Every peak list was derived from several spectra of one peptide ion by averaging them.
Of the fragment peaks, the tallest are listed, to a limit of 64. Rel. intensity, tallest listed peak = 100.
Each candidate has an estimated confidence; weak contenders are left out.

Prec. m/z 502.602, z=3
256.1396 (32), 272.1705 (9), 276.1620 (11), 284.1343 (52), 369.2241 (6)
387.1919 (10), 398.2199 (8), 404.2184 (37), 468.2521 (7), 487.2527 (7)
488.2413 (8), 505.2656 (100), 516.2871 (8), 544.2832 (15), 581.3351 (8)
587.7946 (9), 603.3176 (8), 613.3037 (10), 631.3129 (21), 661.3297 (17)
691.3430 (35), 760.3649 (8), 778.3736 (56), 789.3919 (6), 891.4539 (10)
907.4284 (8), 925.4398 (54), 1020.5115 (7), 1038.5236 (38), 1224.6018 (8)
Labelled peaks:
276.1620 y2 +TR
404.2184 y3 +Q
505.2656 y4 +T
691.3430 y5 +W
778.3736 y6 +S
925.4398 y7 +F
1038.5236 y8 +I
1224.6018 y9 +W
661.3297 y10^2 +P
468.2521 b4
581.3351 b5 +I
387.1919 y3-NH3
487.2527 y4-H2O
488.2413 y4-NH3
760.3649 y6-H2O
907.4284 y7-H2O
1020.5115 y8-H2O
256.1396 internal-PW-CO
284.1343 internal-PW
544.2832 internal-PWIF
631.3129 internal-PWIFS
ID: AIPWIFSWTQTR
Certainty: secure, 99%
PTMs: none | Theoretical neutral mass: 1504.7827 Da | Cleavages seen: 9 of 11 | Protein match: Phosphoenolpyruvate carboxylase 1 (PEP1, P04711) | Position in protein: 774-785 | Order not fixed by the main ion series: A1-I2, T11-R12

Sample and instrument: The sample is from Zea mays. Fragmentation method: CID.